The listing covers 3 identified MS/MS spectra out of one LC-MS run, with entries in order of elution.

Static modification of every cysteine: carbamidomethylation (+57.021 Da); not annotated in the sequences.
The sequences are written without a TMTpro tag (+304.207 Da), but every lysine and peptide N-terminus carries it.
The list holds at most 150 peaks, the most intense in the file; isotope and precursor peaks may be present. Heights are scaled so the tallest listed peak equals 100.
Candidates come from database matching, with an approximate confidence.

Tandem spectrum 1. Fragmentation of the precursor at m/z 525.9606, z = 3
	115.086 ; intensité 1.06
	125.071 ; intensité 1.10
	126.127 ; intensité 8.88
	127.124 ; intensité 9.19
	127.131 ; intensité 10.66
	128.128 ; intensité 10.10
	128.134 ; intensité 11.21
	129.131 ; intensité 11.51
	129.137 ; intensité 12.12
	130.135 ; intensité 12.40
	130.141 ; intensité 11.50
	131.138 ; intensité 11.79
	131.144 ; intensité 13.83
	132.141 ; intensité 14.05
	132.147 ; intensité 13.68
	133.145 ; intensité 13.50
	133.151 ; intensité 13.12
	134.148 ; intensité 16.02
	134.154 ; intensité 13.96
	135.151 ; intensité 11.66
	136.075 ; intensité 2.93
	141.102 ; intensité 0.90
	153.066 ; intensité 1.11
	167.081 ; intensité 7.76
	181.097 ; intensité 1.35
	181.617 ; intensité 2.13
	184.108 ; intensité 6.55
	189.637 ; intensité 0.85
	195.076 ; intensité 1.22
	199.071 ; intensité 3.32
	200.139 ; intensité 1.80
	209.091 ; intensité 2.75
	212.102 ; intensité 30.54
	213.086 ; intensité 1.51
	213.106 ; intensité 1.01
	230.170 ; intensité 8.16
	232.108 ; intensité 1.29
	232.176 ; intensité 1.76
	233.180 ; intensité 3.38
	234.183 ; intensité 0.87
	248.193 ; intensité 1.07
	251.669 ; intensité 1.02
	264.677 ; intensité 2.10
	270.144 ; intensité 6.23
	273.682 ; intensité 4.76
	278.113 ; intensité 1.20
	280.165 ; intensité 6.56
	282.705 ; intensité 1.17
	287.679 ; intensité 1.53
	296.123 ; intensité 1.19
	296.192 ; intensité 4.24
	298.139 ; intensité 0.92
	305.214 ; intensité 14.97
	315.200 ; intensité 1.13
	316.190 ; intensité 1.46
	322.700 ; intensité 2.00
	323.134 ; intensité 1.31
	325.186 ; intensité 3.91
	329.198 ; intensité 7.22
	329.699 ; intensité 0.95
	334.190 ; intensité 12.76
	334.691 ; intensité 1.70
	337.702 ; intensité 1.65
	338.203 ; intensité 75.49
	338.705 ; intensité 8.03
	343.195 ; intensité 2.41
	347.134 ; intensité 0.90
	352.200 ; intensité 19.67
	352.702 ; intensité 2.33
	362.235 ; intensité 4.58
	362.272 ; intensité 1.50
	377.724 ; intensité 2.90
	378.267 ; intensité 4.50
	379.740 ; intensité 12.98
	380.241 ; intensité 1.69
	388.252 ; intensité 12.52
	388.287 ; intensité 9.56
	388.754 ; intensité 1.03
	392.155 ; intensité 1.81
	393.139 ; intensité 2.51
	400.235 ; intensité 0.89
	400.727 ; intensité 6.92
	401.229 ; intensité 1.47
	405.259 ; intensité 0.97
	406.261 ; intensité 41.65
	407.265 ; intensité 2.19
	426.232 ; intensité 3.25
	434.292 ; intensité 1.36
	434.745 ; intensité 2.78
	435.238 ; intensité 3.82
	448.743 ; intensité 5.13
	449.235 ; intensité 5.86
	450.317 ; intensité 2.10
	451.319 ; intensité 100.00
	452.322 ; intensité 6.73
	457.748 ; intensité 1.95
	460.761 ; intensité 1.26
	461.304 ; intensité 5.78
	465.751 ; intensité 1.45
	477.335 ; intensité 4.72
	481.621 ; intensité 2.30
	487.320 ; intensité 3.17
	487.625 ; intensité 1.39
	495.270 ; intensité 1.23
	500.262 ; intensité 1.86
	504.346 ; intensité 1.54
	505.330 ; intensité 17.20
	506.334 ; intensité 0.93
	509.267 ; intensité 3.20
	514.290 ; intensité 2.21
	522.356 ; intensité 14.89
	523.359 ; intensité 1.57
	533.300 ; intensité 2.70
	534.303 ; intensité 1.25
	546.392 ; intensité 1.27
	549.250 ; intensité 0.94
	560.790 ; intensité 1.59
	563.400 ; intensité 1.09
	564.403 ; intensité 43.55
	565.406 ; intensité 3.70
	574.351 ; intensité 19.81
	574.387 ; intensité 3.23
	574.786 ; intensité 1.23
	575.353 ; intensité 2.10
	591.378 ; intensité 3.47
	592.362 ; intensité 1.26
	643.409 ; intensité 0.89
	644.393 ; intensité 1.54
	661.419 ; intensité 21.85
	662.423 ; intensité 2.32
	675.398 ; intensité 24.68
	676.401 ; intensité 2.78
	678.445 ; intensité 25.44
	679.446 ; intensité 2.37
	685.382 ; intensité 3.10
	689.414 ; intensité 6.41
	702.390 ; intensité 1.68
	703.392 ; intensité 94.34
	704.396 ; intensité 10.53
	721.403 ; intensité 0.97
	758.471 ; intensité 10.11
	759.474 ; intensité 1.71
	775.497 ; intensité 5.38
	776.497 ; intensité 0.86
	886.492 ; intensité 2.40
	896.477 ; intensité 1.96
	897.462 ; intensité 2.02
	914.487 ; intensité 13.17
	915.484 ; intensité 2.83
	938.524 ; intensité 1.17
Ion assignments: y1 451.319, y2 564.403, y2(2+) 282.705, y3 678.445, y4 775.497, y4(2+) 388.252, b1 406.261, b2 505.330, y1-NH3 434.292, y2-H2O 546.392, y3-NH3 661.419, y4-NH3 758.471, y4-NH3(2+) 379.740, b2-H2O 487.320, b3-H3PO4 574.351, b4-H3PO4 703.392, b6-H3PO4 914.487, a1 378.267, a2 477.335, int PN-CO 184.108, int PN 212.102, int PNL 325.186, tag ion 305.214, tag reporter 126.127, tag reporter 127.124, tag reporter 127.131, tag reporter 128.128, tag reporter 128.134, tag reporter 129.131, tag reporter 129.137, tag reporter 130.135, tag reporter 130.141, tag reporter 131.138, tag reporter 131.144, tag reporter 132.141, tag reporter 132.147, tag reporter 133.145, tag reporter 133.151, tag reporter 134.148, tag reporter 134.154, tag reporter 135.151, int PN M+1 213.106, y4-NH3(2+) M+1 380.241, y4(2+) M+1 388.754, b1 M+1 407.265, y1 M+1 452.322, b2 M+1 506.334, y2 M+1 565.406, b3-H3PO4 M+1 575.353, y3-NH3 M+1 662.423, y3 M+1 679.446, b4-H3PO4 M+1 704.396, y4-NH3 M+1 759.474, y4 M+1 776.497, b6-H3PO4 M+1 915.484
Hits:
  TVS[+79.9663]EPNLK (very strong, 99%)
Molecular formula: C54[13C]14H117N12[15N]4O23P; Cleavages seen: 6 of 7; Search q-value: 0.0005

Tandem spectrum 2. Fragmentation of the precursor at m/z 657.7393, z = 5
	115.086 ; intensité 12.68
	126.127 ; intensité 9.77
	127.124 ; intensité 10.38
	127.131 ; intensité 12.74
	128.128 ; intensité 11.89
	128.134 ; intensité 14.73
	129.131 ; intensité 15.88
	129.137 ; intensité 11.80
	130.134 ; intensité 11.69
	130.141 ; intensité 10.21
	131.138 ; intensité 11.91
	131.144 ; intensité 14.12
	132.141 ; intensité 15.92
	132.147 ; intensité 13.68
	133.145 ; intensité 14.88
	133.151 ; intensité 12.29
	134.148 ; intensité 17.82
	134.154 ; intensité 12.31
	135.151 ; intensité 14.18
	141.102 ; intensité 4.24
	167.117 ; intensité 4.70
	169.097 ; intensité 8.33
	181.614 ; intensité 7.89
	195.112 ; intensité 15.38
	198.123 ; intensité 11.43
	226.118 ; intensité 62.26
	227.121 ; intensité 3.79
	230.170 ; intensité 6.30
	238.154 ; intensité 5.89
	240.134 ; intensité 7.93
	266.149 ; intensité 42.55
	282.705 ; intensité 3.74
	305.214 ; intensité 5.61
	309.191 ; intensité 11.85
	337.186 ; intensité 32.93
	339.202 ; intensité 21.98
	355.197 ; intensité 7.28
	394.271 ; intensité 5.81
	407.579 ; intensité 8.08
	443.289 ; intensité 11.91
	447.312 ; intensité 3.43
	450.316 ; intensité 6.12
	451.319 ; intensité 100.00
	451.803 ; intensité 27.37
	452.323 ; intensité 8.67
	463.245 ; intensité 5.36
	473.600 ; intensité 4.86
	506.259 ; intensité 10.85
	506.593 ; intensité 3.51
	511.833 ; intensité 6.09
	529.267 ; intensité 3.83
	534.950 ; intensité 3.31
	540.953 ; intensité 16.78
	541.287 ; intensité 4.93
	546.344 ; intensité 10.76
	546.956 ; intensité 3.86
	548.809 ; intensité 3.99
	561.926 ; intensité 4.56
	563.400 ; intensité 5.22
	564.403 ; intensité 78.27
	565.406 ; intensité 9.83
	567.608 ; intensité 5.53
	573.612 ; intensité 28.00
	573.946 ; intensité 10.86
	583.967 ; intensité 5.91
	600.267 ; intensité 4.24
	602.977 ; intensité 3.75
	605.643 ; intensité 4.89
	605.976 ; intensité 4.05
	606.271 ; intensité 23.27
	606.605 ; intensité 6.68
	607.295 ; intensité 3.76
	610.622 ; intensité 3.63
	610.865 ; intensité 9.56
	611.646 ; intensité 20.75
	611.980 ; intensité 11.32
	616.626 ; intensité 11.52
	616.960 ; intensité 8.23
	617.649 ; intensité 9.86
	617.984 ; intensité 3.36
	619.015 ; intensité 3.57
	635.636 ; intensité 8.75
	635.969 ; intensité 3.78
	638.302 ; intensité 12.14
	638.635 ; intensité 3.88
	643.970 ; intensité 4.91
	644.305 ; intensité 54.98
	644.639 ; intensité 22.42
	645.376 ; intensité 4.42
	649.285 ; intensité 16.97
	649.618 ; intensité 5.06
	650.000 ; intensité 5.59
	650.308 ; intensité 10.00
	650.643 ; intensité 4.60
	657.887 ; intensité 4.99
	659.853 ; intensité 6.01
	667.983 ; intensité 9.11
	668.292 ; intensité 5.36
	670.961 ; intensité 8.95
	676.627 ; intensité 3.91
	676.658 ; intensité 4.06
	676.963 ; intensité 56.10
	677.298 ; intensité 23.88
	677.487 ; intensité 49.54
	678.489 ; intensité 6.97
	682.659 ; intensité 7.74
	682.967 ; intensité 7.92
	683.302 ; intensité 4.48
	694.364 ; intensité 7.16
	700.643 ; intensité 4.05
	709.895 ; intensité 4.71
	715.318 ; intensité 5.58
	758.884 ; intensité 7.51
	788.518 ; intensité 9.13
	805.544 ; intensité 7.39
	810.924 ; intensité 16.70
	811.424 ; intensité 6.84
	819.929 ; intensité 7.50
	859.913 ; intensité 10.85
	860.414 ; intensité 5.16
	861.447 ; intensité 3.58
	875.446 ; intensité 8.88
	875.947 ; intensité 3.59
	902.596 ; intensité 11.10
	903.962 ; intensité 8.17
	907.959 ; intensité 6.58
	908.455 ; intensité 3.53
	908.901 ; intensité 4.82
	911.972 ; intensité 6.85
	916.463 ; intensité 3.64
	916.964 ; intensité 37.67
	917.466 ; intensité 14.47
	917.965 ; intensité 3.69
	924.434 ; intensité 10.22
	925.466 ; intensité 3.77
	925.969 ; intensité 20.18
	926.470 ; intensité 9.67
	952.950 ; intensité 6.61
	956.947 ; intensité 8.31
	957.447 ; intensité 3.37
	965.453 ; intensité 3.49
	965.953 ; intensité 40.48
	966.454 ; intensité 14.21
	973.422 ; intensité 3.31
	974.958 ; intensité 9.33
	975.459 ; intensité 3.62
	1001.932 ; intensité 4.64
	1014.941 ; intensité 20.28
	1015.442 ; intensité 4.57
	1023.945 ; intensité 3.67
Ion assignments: y1 451.319, y2 564.403, y2(2+) 282.705, y3 677.487, y4 805.544, y5 902.596, y5(2+) 451.803, b2(2+) 447.312, b3(2+) 511.833, b5(2+) 659.853, b9(2+) 908.901, b9(3+) 606.271, b10(2+) 973.422, b10(3+) 649.285, b11(2+) 1023.945, b11(3+) 682.967, b12(3+) 715.318, y4-NH3 788.518, y5-NH3(2+) 443.289, b4-H3PO4(2+) 546.344, b5-H3PO4(2+) 610.865, b6-H3PO4(2+) 694.364, b7-H3PO4(2+) 758.884, b9-H3PO4(2+) 859.913, b10-H3PO4(2+) 924.434, b11-H3PO4(2+) 974.958, b11-H2O(2+) 1014.941, int PAA 240.134, int PPA 266.149, int PPAA 337.186, int PQL 339.202, tag ion 305.214, tag reporter 126.127, tag reporter 127.124, tag reporter 127.131, tag reporter 128.128, tag reporter 128.134, tag reporter 129.131, tag reporter 129.137, tag reporter 130.134, tag reporter 130.141, tag reporter 131.138, tag reporter 131.144, tag reporter 132.141, tag reporter 132.147, tag reporter 133.145, tag reporter 133.151, tag reporter 134.148, tag reporter 134.154, tag reporter 135.151, y1 M+1 452.323, y2 M+1 565.406, b9(3+) M+1 606.605, b10(3+) M+1 649.618, y3 M+1 678.489, b11(3+) M+1 683.302, b9-H3PO4(2+) M+1 860.414, b11-H3PO4(2+) M+1 975.459, b11-H2O(2+) M+1 1015.442
Hits:
  KRES[+79.9663]ES[+79.9663]ESDETPPAAPQLIK (very strong, 98%)
Molecular formula: C117[13C]21H231N29[15N]6O51P2; Cleavages seen: 12 of 19; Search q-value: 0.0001

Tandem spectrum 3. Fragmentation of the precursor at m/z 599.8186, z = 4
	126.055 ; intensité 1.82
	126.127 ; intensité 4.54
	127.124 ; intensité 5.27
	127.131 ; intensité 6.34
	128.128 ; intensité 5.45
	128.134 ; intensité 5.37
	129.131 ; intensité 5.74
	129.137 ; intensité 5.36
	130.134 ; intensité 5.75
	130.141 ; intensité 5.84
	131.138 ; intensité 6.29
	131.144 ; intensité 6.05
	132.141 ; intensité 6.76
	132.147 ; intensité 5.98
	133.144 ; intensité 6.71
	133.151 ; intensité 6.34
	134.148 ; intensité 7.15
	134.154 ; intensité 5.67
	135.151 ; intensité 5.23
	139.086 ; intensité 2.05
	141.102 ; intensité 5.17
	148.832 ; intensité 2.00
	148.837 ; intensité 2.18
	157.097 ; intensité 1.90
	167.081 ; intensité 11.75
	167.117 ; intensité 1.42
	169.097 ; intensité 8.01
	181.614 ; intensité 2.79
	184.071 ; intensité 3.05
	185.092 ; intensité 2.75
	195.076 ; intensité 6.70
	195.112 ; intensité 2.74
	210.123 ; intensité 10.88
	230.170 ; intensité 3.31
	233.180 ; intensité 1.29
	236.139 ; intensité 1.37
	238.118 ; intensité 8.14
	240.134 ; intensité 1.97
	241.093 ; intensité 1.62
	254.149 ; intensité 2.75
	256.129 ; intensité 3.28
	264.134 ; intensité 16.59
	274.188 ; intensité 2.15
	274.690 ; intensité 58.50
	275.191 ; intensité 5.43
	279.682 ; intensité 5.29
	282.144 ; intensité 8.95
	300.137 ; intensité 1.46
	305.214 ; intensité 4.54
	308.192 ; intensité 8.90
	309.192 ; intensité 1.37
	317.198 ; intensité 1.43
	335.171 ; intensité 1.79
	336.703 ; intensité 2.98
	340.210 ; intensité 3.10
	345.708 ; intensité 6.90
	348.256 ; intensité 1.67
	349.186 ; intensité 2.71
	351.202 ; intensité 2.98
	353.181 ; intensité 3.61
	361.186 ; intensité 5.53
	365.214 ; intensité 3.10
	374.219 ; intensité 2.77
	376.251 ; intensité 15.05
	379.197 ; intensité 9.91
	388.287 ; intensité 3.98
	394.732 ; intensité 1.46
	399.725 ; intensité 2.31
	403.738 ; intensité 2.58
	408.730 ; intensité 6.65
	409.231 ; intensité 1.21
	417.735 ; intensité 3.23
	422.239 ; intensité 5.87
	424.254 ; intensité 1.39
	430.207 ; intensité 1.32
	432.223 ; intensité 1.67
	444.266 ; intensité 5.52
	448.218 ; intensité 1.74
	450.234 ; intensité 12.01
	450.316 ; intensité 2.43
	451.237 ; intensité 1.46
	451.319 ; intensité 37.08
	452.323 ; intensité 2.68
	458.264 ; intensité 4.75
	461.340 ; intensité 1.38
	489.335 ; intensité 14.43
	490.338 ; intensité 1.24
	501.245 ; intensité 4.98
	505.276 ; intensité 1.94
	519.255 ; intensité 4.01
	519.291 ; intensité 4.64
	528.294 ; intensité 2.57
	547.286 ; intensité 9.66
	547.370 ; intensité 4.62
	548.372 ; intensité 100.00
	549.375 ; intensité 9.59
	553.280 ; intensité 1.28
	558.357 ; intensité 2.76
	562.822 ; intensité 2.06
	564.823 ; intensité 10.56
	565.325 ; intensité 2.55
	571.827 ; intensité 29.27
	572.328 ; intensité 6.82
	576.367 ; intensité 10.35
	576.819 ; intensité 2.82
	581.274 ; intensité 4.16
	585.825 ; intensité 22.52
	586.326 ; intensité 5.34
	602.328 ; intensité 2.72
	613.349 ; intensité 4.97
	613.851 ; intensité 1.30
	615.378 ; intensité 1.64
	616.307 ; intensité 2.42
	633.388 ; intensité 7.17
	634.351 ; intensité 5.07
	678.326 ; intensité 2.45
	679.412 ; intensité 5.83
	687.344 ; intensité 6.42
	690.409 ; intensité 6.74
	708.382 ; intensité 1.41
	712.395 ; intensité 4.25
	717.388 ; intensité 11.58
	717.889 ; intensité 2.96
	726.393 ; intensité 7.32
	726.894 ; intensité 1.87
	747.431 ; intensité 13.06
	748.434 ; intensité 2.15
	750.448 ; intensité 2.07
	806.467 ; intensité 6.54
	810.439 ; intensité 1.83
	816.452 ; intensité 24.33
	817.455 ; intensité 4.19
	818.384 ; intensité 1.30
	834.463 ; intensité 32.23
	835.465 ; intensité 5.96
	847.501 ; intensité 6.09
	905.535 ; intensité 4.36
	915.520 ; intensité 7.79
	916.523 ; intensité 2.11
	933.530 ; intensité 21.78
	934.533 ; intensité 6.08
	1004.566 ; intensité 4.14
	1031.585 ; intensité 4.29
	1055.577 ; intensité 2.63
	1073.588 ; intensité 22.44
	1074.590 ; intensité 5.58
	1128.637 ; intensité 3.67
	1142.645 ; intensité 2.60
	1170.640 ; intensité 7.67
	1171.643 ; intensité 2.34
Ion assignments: y1 451.319, y2 548.372, y2(2+) 274.690, y3 679.412, y3(2+) 340.210, y4 750.448, y5 847.501, y5(2+) 424.254, y7 1031.585, y8 1128.637, y8(2+) 564.823, y9(2+) 613.349, b1 376.251, b2 489.335, b3 576.367, b4 633.388, b5 690.409, b6 747.431, b7 834.463, b8 933.530, b9 1004.566, b3-H2O 558.357, b4-H2O 615.378, b7-H2O 816.452, b8-H2O 915.520, b10-H3PO4 1073.588, b11-H3PO4 1170.640, a1 348.256, a2 461.340, a7 806.467, a8 905.535, int PA-CO 141.102, int PS-CO 157.097, int PS-H2O 167.081, int PP-CO 167.117, int PA 169.097, int PS 185.092, int PP 195.112, int SPA-H2O 238.118, int SPA 256.129, int PPS-H2O 264.134, int PPS 282.144, int PAM 300.137, int PSPA 353.181, int PPPS 379.197, int PPSPA 450.234, int PPPSPA 547.286, int PPSPAM 581.274, tag ion 305.214, tag reporter 126.127, tag reporter 127.124, tag reporter 127.131, tag reporter 128.128, tag reporter 128.134, tag reporter 129.131, tag reporter 129.137, tag reporter 130.134, tag reporter 130.141, tag reporter 131.138, tag reporter 131.144, tag reporter 132.141, tag reporter 132.147, tag reporter 133.144, tag reporter 133.151, tag reporter 134.148, tag reporter 134.154, tag reporter 135.151, y2(2+) M+1 275.191, int PPSPA M+1 451.237, y1 M+1 452.323, b2 M+1 490.338, y2 M+1 549.375, y8(2+) M+1 565.325, y9(2+) M+1 613.851, b6 M+1 748.434, b7-H2O M+1 817.455, b7 M+1 835.465, b8-H2O M+1 916.523, b8 M+1 934.533, b10-H3PO4 M+1 1074.590, b11-H3PO4 M+1 1171.643
Hits:
  ALSGGGSVAS[+79.9663]PPPSPAMPK (very strong, 99%)
Molecular formula: C90[13C]14H173N22[15N]4O33PS; Cleavages seen: 17 of 18; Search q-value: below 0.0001

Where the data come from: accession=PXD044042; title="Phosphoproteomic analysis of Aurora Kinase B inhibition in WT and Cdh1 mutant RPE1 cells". Organism: Homo sapiens. Urea lysis, reduction/alkylation, LysC/trypsin digestion, TMT16 labelling, pooling, Fe-NTA phosphopeptide enrichment, StageTip desalting; hrMS2 on Orbitrap Eclipse (flow-through fractionated by basic reverse phase for RTS-SPS-MS3). The sample: strain: RPE1; material: cells; tmt mix: wild type and Cdh1 mutant, barasertib and untreated. Proteins were subjected to digestion with trypsin. The measurements used Orbitrap Eclipse as the mass spectrometer and HCD for fragmentation.